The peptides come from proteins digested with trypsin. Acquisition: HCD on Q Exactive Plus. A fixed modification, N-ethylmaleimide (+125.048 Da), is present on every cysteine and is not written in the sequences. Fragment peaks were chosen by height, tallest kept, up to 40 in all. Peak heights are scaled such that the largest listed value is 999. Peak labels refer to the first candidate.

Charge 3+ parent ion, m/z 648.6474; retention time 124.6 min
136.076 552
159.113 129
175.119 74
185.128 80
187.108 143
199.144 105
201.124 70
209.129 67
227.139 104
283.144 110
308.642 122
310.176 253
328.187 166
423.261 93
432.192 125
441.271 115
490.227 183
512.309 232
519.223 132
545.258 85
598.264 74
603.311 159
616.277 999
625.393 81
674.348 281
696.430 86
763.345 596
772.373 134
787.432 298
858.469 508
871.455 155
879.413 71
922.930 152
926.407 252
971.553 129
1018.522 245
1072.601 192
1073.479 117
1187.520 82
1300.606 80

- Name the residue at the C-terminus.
  Lysine, written K.

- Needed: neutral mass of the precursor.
  1942.920 Da, obtained as 3 × (m/z − 1.00728).

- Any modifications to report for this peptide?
  No, none to report.

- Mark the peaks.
  432.192,y3 +CGK
519.223,y4 +S
616.277,y5 +P
308.642,y5²⁺
763.345,y6 +F
926.407,y7 +Y
1073.479,y8 +F
1187.520,y9 +N
1300.606,y10 +L
879.413,y14²⁺
922.930,y15²⁺ +S
187.108,b2 +VS
545.258,b5 +DDK
871.455,b8 +VLN
1018.522,b9 +F
598.264,y5-H2O
159.113,a2
136.076,immonium Y

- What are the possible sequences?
  VSDDKVLNFYFPSCGK
ID confidence: very strong

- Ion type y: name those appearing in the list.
  y3, y4, y5, y6, y7, y8, y9, y10, y14 and y15.

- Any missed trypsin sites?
  Yes, 1: after K5.